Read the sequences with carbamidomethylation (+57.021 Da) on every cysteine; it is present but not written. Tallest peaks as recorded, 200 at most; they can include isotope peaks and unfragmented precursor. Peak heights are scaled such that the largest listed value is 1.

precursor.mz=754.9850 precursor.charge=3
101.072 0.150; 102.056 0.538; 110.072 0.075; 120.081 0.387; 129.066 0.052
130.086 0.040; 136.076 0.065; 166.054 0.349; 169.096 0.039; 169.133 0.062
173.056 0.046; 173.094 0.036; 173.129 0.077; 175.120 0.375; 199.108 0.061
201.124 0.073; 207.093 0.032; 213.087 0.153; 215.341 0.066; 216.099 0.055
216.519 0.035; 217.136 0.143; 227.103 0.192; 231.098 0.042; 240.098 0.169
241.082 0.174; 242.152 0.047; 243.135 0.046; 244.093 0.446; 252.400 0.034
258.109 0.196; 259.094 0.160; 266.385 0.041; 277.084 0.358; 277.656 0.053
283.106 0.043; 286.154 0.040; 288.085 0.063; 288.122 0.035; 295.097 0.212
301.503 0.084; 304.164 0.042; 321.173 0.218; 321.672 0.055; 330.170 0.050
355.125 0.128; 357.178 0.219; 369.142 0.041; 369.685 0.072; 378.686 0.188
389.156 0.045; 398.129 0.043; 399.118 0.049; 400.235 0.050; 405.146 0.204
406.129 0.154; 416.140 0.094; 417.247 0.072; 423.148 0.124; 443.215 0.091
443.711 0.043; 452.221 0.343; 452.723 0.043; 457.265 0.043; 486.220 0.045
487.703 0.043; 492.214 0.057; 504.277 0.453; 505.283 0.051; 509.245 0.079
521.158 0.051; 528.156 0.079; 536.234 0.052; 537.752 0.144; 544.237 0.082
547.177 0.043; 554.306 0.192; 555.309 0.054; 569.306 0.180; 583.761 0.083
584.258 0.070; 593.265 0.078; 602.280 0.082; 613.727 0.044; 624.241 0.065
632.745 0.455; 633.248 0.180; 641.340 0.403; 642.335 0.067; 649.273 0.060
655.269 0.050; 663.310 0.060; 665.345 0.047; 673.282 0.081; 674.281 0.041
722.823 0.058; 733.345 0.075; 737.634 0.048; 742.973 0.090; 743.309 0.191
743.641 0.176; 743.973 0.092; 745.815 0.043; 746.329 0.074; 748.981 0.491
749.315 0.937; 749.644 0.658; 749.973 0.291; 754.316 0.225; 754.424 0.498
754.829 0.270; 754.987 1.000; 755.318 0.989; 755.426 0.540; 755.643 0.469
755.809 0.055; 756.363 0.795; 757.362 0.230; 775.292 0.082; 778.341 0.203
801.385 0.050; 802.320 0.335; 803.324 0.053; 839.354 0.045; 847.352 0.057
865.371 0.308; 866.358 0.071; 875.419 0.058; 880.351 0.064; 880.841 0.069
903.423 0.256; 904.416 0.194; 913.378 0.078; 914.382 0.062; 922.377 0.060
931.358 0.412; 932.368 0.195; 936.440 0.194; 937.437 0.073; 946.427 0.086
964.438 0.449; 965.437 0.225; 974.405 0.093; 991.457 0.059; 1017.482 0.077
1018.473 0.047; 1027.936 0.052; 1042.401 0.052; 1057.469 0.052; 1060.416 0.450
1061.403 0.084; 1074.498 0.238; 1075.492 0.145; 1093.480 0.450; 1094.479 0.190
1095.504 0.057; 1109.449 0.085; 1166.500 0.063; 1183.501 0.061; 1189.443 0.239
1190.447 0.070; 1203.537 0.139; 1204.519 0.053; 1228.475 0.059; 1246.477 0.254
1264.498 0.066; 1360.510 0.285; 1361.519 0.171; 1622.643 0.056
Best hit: EREEEEEEEGNFN(deam)HSLER, 95%
PTMs: deamidation on N13 | Calculated monoisotopic mass: 2261.9309 Da | Mass error: +1.0 ppm | Explained intensity: 46% | Bonds covered: 15 of 17 | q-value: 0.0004 | From protein: DnaJ heat shock protein family (Hsp40) member C1 (DNAJC1, A0A8V0XW42) | Measured neutral mass: 2261.933 Da
Peak identities: p+++ 754.99 | p+++ isotope 755.32 | p-NH3+++ 749.32 | p-NH3+++ isotope 749.64 | a1 102.06 | p-H2O+++ 748.98 | y4 504.28 | b8 1060.42 | b7 931.36 | y5 641.34 | imm(F) 120.08 | y1 175.12 | y7++ 452.22 | b6 802.32 | p-NH3+++ 2nd isotope 749.97 | b11 1360.51 | y7 903.42 | b10 1246.48 | b9 1189.44 | y9 1074.50 | y5++ 321.17 | b7 isotope 932.37 | y6++ 378.69 | EE-H2O internal 241.08 | b11 isotope 1361.52 | EE internal 259.09 | y9++ 537.75 | y10 1203.54 | y7-H2O++ 443.22 | b4 544.24 | y10++ 602.28 | b5 673.28 | y8++ 509.25 | y10-H2O++ 593.27 | y8 1017.48 | SL-CO internal 173.13 | imm(H) 110.07 | SL internal 201.12 | y6-H2O++ 369.69 | y3 417.25 | b9 isotope 1190.45 | b14++ 880.35 | b10-H2O 1228.48 | b13 1622.64 | y5++ isotope 321.67 | b6 isotope 803.32 | b8-H2O 1042.40 | y9-NH3 1057.47 | y4 isotope 505.28 | b5-H2O 655.27 | LE internal 243.14 | y7++ isotope 452.72 | EE-CO internal 231.10 | y2 304.16 | b5 isotope 674.28 | b2 286.15

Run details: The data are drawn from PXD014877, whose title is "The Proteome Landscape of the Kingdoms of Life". Sample details: organism: Gallus gallus; fraction: high-pH fraction 7. Digest: trypsin. Data were collected with HCD fragmentation on Q Exactive.